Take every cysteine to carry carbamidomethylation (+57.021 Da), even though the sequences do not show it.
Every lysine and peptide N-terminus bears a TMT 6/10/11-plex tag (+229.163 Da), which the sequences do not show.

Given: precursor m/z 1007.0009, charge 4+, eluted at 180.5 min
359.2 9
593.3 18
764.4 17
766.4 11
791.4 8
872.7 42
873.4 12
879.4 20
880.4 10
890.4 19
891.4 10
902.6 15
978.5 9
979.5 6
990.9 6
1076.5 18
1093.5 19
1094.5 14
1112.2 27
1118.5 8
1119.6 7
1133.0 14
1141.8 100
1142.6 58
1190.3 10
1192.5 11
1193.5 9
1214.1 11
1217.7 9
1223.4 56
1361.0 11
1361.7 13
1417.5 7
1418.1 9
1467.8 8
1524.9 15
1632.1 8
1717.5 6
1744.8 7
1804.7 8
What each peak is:
  359.2 y3 +PSR
  593.3 y5 +PH
  764.4 y7 +GN
  879.4 y8 +D
  978.5 y9 +V
  1093.5 y10 +D
  1192.5 y11 +V
  872.7 y16++
  791.4 b5
  890.4 b6 +V
  1118.5 b8 +LD
  902.6 b14++
  1141.8 b18++
  1190.3 b19++ +P
  1361.0 b22++ +PPF
  1417.5 b23++ +L
  1076.5 b17++ or y10-NH3
  1133.0 b18-NH3++ or b18-H2O++
  880.4 y8 M+1
  891.4 b6 M+1
  979.5 y9 M+1
  1094.5 y10 M+1
  1119.6 b8 M+1
  1193.5 y11 M+1
Likeliest peptide: DANNFVLDEQTQQAPHLMPPPFLVDVDGNPHPSR
How sure: highly likely, 90%
Formula: C175[13C]4H271N48[15N]O55S | Precursor error: +0.1 ppm | Matched intensity: 61% | Bond coverage: 14 of 33 | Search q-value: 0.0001 | Species: Homo sapiens | Measured neutral mass: 4023.974 Da

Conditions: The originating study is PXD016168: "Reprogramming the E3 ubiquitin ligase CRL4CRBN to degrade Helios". Organism(s): Homo sapiens. Experimental condition: run type: fraction series; strain: Jurkat; material: cells; health: T-cell acute lymphoblastic leukemia cell line; time: 4 hours; tmt channels: vehicle (DMSO) x3, ALV1 1 µM, ALV2 1 µM; fraction: 6. Proteolysis: trypsin. Mass spectrometer Orbitrap Fusion Lumos, fragmentation CID. Fragment tolerance: 0.5 m/z.